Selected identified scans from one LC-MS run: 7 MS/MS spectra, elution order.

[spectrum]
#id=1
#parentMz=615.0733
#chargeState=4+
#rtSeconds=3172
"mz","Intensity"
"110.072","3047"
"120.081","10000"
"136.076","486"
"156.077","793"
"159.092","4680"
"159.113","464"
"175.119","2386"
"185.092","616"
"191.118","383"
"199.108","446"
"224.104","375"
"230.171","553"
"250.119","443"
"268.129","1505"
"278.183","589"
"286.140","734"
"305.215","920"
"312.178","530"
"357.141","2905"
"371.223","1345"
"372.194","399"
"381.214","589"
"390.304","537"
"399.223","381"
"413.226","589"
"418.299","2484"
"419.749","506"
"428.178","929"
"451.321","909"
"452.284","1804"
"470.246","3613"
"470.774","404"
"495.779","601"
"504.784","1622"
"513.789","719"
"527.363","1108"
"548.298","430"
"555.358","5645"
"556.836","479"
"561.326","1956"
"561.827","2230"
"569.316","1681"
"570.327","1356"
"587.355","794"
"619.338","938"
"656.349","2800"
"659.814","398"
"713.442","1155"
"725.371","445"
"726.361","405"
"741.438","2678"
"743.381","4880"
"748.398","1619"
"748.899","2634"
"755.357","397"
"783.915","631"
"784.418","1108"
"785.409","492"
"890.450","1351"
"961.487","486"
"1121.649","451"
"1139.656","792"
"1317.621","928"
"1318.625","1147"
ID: (tmtpro)-LHWPTSLPSGDAFSSVGTHR with an M+1 precursor
Est. probability: 0.99
Alternative assignments: nothing close
Modifications: a TMTpro tag on the N-terminus; Chemical formula: C104[13C]7H167N29[15N]2O32; Calculated mass: 2455.2569 Da; Intensity explained: 87%; Protein's organism: Homo sapiens
Identified fragments: H immonium = 110.072, F immonium = 120.081, W immonium = 159.092, y1 = 175.119, internal-PS = 185.092, internal-PT = 199.108, internal-PTS-H2O = 268.129, b2++ = 278.183, internal-PTS = 286.140, cleaved tag = 305.215, y2 = 312.178, internal-PSGD = 357.141, b3++ = 371.223, y7++ = 372.194, a1 = 390.304, internal-PTSL = 399.223, y3 = 413.226, b1 = 418.299, b4++ = 419.749, internal-PSGDA = 428.178, y4 = 470.246, b6-H2O++ = 504.784, b6++ = 513.789, a2 = 527.363, b2 = 555.358, b7-H2O++ = 561.326, b7-H2O++ 13C = 561.827, y5 = 569.316, b7++ = 570.327, y6 = 656.349, a3 = 713.442, y7-H2O = 725.371, y7-NH3 = 726.361, b3 = 741.438, y7 = 743.381, b11++ = 748.398, b11++ 13C = 748.899, b12++ = 783.915, b12++ 13C = 784.418, y8 = 890.450, y9 = 961.487, b7-H2O = 1121.649, b7 = 1139.656, y13 = 1317.621, y13 13C = 1318.625

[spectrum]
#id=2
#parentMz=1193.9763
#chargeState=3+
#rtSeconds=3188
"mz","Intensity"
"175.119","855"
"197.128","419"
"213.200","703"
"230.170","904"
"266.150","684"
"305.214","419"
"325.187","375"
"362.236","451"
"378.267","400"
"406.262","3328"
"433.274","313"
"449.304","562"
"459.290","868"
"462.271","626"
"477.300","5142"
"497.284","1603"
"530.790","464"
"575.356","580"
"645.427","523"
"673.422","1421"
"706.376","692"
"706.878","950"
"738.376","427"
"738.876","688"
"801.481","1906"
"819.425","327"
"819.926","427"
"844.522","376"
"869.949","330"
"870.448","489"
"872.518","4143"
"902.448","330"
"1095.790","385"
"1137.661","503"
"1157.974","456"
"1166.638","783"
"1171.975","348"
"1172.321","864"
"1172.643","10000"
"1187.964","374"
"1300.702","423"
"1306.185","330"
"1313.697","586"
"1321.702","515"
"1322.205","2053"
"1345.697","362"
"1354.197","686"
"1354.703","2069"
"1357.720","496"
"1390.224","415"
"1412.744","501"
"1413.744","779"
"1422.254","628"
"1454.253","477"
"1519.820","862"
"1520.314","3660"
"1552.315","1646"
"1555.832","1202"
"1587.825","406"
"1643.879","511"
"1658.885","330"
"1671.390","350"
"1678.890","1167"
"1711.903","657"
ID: (tmtpro)-TAPVQAPPAPVIVTETPEPAM(ox)TSGVYRPPGAR with an M+2 precursor
Est. probability: 0.90
Alternative assignments: nothing close
Modifications: a TMTpro tag on the N-terminus and oxidation on M21; Chemical formula: C153[13C]7H258N40[15N]2O48S; Calculated mass: 3576.8935 Da; Intensity explained: 41%; Protein's organism: Homo sapiens
Identified fragments: y1 = 175.119, internal-APP = 266.150, cleaved tag = 305.214, internal-PVQ = 325.187, a1 = 378.267, b1 = 406.262, a2 = 449.304, b2-H2O = 459.290, internal-PPAPV = 462.271, b2 = 477.300, y5 = 497.284, internal-PPAPVI = 575.356, a4 = 645.427, b4 = 673.422, y14-CH4SO++ = 706.376, y14-CH4SO++ 13C = 706.878, y14++ = 738.376, y14++ 13C = 738.876, b5 = 801.481, a6 = 844.522, b6 = 872.518, b9 = 1137.661, parent-CH4SO+++ = 1171.975

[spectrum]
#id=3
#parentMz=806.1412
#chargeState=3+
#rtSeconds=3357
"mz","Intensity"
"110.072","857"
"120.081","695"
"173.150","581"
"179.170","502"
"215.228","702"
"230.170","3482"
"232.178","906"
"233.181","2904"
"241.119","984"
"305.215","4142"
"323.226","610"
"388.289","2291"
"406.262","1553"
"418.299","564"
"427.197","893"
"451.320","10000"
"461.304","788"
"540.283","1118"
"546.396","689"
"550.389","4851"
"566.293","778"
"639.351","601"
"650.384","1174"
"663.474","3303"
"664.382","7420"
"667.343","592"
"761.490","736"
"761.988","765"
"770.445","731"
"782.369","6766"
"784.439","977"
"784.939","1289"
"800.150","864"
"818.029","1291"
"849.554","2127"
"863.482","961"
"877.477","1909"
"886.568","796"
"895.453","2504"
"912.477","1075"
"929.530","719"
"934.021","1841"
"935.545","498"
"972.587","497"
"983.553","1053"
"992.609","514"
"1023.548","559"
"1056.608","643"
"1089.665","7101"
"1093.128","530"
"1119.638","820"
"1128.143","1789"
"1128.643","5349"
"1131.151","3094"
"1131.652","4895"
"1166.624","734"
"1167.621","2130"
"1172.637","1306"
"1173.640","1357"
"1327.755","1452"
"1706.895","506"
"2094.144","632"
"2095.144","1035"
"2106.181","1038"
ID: (tmtpro)-TC(cam)TDIK(tmtpro)PE(me)WLVK(tmtpro)
Est. probability: 0.90
Alternative assignments: nothing close
Modifications: a TMTpro tag on the N-terminus, carbamidomethylation on C2, a TMTpro tag on K6, methylation on E8 and a TMTpro tag on K12; Chemical formula: C92[13C]21H185N19[15N]6O29S; Calculated mass: 2415.4017 Da; Precursor error: +0.0 ppm; Intensity explained: 58%; Protein's organism: Homo sapiens
Identified fragments: internal-PE(me) = 241.119, cleaved tag = 305.215, b1 = 406.262, internal-PE(me)W = 427.197, y1 = 451.320, internal-PE(me)WL = 540.283, internal-IK(tmtpro) = 546.396, y2 = 550.389, b2 = 566.293, a3 = 639.351, y3 = 663.474, b6++ = 664.382, b3 = 667.343, y7++ = 761.490, y7++ 13C = 761.988, b4 = 782.369, b8++ = 784.439, b8++ 13C = 784.939, y8++ = 818.029, y4 = 849.554, b9++ = 877.477, b5 = 895.453, b10++ = 934.021, b11++ = 983.553, y5 = 992.609, y6 = 1089.665, b6 = 1327.755

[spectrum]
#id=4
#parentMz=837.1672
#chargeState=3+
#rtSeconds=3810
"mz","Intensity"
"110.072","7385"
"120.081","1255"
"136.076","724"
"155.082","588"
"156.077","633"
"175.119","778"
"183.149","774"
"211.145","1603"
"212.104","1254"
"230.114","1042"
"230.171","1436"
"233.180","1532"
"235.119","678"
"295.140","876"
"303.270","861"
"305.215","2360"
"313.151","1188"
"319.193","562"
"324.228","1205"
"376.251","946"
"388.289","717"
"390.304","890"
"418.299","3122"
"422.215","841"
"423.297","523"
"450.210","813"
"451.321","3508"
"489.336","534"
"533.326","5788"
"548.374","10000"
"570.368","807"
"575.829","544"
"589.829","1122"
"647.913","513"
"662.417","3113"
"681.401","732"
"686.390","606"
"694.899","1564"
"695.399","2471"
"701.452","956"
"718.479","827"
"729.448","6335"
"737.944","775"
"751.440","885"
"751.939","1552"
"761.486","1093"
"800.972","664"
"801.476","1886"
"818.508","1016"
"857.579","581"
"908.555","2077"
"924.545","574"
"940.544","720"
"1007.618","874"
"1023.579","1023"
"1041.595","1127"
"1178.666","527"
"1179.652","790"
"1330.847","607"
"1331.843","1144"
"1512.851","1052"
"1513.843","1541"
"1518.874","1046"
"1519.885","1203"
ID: (tmtpro)-IDPVPNTHPLLVFVNPK(tmtpro) with an M+1 precursor
Est. probability: 0.99
Alternative assignments: nothing close
Modifications: a TMTpro tag on the N-terminus and a TMTpro tag on K17; Chemical formula: C106[13C]14H192N24[15N]4O29; Calculated mass: 2507.4761 Da; Intensity explained: 76%; Protein's organism: Homo sapiens
Identified fragments: H immonium = 110.072, F immonium = 120.081, internal-PL-CO = 183.149, internal-PL = 211.145, internal-PN = 212.104, internal-HP = 235.119, internal-PNT-H2O = 295.140, cleaved tag = 305.215, internal-PNT = 313.151, internal-PLL = 324.228, a1 = 390.304, b1 = 418.299, internal-PLLV = 423.297, internal-PNTH = 450.210, y1 = 451.321, b2 = 533.326, y2 = 548.374, internal-PLLVF = 570.368, b8++ = 589.829, y3 = 662.417, b10-NH3++ = 686.390, b10++ = 694.899, b10++ 13C = 695.399, a4 = 701.452, b4 = 729.448, b11++ = 751.440, b11++ 13C = 751.939, y4 = 761.486, b12++ = 800.972, b12++ 13C = 801.476, y5 = 908.555, b6 = 940.544, y6 = 1007.618, b7-H2O = 1023.579, b7 = 1041.595, y9 = 1330.847, y9 13C = 1331.843

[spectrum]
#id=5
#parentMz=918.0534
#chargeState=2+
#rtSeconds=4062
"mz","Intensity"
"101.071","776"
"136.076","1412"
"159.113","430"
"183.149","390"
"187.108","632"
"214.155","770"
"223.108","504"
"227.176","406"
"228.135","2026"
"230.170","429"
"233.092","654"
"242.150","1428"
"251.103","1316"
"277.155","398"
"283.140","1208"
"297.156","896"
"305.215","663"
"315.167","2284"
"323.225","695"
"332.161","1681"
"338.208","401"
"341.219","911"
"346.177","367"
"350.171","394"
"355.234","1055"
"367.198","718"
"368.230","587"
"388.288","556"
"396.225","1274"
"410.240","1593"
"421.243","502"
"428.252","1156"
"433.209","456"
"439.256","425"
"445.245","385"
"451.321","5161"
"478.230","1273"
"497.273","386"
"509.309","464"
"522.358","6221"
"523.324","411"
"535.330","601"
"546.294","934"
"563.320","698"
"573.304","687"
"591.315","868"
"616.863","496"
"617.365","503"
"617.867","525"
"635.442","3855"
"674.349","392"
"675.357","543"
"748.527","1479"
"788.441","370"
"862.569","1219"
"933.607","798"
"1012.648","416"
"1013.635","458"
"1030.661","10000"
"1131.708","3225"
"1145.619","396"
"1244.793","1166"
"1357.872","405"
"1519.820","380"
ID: YSVQLLTPANLLAK(tmtpro)
Est. probability: 0.99
Alternative assignments: nothing close
Modifications: a TMTpro tag on K14; Chemical formula: C79[13C]7H144N18[15N]2O23; Calculated mass: 1834.0889 Da; Precursor error: +1.8 ppm; Intensity explained: 81%; Protein's organism: Homo sapiens
Identified fragments: Q immonium = 101.071, Y immonium = 136.076, internal-SV-CO = 159.113, internal-SV = 187.108, internal-QL-CO = 214.155, a2 = 223.108, internal-LL = 227.176, internal-VQ = 228.135, b2-H2O = 233.092, internal-QL = 242.150, b2 = 251.103, internal-PAN = 283.140, internal-SVQ-H2O = 297.156, cleaved tag = 305.215, internal-SVQ = 315.167, b3-H2O = 332.161, internal-VQL = 341.219, b3 = 350.171, internal-QLL = 355.234, internal-PANL = 396.225, internal-SVQL = 428.252, y1 = 451.321, b4 = 478.230, internal-PANLL = 509.309, y2 = 522.358, a5 = 563.320, b5-H2O = 573.304, b5 = 591.315, y3 = 635.442, y4 = 748.527, y5 = 862.569, y6 = 933.607, y7-NH3 = 1013.635, y7 = 1030.661, y8 = 1131.708, y9 = 1244.793, y10 = 1357.872

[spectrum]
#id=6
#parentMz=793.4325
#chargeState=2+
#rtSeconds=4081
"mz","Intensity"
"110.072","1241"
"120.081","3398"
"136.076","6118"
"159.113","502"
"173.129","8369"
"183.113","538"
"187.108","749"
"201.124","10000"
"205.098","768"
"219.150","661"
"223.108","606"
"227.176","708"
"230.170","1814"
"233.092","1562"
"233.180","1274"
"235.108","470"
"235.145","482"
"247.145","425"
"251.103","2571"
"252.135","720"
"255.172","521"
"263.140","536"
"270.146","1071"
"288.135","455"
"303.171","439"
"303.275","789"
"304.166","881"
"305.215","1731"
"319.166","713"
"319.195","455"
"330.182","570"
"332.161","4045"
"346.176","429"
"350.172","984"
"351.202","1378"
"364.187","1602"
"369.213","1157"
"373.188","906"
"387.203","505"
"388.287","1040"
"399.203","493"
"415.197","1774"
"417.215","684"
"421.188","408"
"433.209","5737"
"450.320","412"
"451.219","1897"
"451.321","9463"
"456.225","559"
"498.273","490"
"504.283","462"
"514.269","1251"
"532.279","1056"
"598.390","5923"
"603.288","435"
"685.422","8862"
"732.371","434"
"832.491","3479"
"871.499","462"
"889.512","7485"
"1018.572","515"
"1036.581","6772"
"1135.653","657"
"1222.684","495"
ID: TVYSVFGFSFK(tmtpro)
Est. probability: 0.99
Alternative assignments: nothing close
Modifications: a TMTpro tag on K11; Chemical formula: C72[13C]7H113N13[15N]2O19; Calculated mass: 1584.8513 Da; Precursor error: -0.5 ppm; Intensity explained: 81%; Protein's organism: Homo sapiens
Identified fragments: F immonium = 120.081, Y immonium = 136.076, internal-SV-CO = 159.113, a2 = 173.129, b2-H2O = 183.113, internal-SV = 187.108, b2 = 201.124, internal-FG = 205.098, internal-VF-CO = 219.150, internal-YS-CO = 223.108, internal-YS-H2O = 233.092, internal-FS = 235.108, internal-VY-CO = 235.145, internal-VF = 247.145, internal-YS = 251.103, internal-VY = 263.140, internal-VFG = 304.166, cleaved tag = 305.215, internal-VYS-H2O = 332.161, b3-H2O = 346.176, internal-VYS = 350.172, b3 = 364.187, b4-H2O = 433.209, b4 = 451.219, y1 = 451.321, b5-H2O = 532.279, y2 = 598.390, y3 = 685.422, y4 = 832.491, y5-H2O = 871.499, y5 = 889.512, y6-H2O = 1018.572, y6 = 1036.581, y7 = 1135.653, y8 = 1222.684

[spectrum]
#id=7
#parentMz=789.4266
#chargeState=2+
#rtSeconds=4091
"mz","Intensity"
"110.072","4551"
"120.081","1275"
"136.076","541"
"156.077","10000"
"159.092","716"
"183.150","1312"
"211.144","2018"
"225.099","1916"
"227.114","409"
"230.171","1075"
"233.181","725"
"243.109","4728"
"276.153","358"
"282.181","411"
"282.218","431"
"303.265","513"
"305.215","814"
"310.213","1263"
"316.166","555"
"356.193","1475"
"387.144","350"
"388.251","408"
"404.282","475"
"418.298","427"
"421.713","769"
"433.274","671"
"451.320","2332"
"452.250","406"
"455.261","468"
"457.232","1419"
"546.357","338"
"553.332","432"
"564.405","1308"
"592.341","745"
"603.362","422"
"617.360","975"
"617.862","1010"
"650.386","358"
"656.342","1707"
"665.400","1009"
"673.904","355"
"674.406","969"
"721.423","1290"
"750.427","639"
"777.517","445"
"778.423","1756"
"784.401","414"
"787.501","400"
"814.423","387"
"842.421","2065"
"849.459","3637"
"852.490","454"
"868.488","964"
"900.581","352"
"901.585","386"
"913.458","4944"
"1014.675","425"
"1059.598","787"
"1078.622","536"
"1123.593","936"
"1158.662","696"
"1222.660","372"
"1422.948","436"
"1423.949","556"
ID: (tmtpro)-M(ox)GFWAPLVLSH
Est. probability: 0.99
Alternative assignments: nothing close
Modifications: a TMTpro tag on the N-terminus and oxidation on M1; Chemical formula: C69[13C]7H113N15[15N]2O17S; Calculated mass: 1576.8397 Da; Precursor error: -0.6 ppm; Intensity explained: 67%; Protein's organism: Homo sapiens
Identified fragments: H immonium = 110.072, F immonium = 120.081, y1 = 156.077, W immonium = 159.092, internal-PL-CO = 183.150, internal-PL = 211.144, y2-H2O = 225.099, y2 = 243.109, internal-APL = 282.181, cleaved tag = 305.215, internal-PLV = 310.213, y3 = 356.193, b1 = 452.250, y4 = 455.261, b3-CH4SO = 592.341, b3 = 656.342, y6 = 665.400, b4-CH4SO = 778.423, a4 = 814.423, b4 = 842.421, b5-CH4SO = 849.459, b5 = 913.458, b7-CH4SO = 1059.598, b7 = 1123.593, b8-CH4SO = 1158.662, b8 = 1222.660

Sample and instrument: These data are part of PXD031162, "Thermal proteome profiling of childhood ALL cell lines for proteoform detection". The sample analysed here came from Homo sapiens. Thermal proteome profiling of 20 childhood B cell precursor acute lymphoblastic leukemia cell lines was used to detect functional proteoform groups from peptide melting curves and to link proteoform thermal stability to drug sensitivity. Each TMTpro 16-plex set combines eight heating temperatures (41–63 °C) of two cell lines and was deeply fractionated by HiRIEF before LC-MS/MS. Sample details: material: cells; health: childhood B cell precursor acute lymphoblastic leukemia; extract: soluble protein after heat treatment; fraction: 55. Digestion enzyme: trypsin. Mass spectrometer Q Exactive HF, fragmentation HCD.